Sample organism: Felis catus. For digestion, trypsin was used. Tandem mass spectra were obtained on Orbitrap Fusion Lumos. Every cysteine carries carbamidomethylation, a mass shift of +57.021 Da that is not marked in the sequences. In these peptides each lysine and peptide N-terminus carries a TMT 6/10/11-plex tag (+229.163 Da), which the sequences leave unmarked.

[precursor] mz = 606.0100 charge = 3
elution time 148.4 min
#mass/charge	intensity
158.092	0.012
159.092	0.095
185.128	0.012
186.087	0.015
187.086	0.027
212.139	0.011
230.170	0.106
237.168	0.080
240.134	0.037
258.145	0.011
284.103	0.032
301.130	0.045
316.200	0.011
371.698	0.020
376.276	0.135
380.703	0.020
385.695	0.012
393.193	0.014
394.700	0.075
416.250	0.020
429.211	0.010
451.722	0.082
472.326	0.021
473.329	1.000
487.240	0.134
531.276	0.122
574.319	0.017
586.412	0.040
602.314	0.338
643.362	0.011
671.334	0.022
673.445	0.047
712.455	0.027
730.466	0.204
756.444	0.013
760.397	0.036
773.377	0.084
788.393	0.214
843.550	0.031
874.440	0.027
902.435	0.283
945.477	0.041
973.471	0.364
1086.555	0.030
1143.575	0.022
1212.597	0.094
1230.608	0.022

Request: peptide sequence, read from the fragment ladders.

The precursor has m/z 606.0100 and charge 3+, which gives a neutral mass of 1815.008 Da.

Reading from the C-terminal end, the y series starts at water plus a proton (19.018):
y1 376.276: +357.258 = K(+229.16)
y2 473.329: +97.053 = P
y3 586.412: +113.083 = L/I
y4 673.445: +87.033 = S
y5 730.466: +57.021 = G
y6 843.550: +113.084 = L/I
MH+ - last y ion: 972.47 = an unread stretch

Beginning at a proton (1.007), read the b ions from the N-terminus:
b1 416.250: +415.243 = W with the terminal +229.16
b2 531.276: +115.026 = D
b3 602.314: +71.038 = A
b4 788.393: +186.079 = W
b5 902.435: +114.042 = N
b6 973.471: +71.036 = A
b7 1086.555: +113.084 = L/I
b8 1143.575: +57.020 = G
b9 1230.608: +87.033 = S
Last b ion to MH+ minus water: 567.40 = an unread stretch

Matched peptide: WDAWNALGSLPK. Calculated mass: 1815.008 Da. The ladders do not distinguish L from I.

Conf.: almost certain, 99%
Fragment annotation: 158.09 (int NA-CO) | 159.09 (immonium W) | 185.13 (int AL) | 186.09 (int NA) | 230.17 (tag ion) | 237.17 (y2^2+) | 240.13 (int LGS-H2O) | 258.15 (int LGS) | 301.13 (int WN) | 376.28 (y1) | 416.25 (b1) | 473.33 (y2) | 531.28 (b2) | 574.32 (a3) | 586.41 (y3) | 602.31 (b3) | 673.45 (y4) | 712.46 (y5-H2O) | 730.47 (y5) | 760.40 (a4) | 788.39 (b4) | 843.55 (y6) | 874.44 (a5) | 902.44 (b5) | 945.48 (a6) | 973.47 (b6) | 1086.56 (b7) | 1143.58 (b8) | 1212.60 (b9-H2O) | 1230.61 (b9)